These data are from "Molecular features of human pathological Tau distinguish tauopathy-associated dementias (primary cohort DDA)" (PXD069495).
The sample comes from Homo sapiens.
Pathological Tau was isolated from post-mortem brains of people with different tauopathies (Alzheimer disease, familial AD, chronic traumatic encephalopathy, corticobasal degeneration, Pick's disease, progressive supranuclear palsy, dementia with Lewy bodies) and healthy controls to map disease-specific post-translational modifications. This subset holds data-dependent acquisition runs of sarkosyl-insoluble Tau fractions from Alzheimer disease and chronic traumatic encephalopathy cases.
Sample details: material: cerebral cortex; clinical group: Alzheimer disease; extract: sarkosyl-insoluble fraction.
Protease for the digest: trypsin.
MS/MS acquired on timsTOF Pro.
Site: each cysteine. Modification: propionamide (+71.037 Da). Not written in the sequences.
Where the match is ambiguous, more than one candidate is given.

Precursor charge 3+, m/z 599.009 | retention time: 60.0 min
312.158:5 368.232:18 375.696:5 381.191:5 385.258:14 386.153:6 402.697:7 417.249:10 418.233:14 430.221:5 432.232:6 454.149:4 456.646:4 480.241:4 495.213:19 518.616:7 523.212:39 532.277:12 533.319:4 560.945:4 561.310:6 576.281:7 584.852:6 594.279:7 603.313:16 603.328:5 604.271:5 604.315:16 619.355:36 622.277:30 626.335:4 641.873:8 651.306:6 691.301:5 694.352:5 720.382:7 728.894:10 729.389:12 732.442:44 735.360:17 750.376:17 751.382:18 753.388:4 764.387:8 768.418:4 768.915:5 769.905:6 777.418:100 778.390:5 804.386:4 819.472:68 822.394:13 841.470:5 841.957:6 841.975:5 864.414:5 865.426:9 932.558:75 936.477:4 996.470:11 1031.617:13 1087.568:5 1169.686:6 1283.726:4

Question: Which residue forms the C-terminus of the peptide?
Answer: R (arginine).

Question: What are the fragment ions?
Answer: 385.258 is y3, 619.355 is y5, 732.442 is y6, 819.472 is y7, 932.558 is y8, 1031.617 is y9, 584.852 is y10²⁺, 641.873 is y11²⁺, 728.894 is y12²⁺, 777.418 is y13²⁺, 518.616 is y13³⁺, 841.470 is y14²⁺, 561.310 is y14³⁺, 764.387 is b6, 432.232 is b7²⁺, 368.232 is y3-NH3, 720.382 is y12-NH3²⁺, 768.418 is y13-H2O²⁺, 768.915 is y13-NH3²⁺, 523.212 is internal PCNH, 622.277 is internal PCNHV, 735.360 is internal PCNHVL, 841.975 is y14²⁺+i

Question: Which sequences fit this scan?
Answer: IKPCNHVLSLSFPIR
P(correct): 0.99
Competing matches: n/a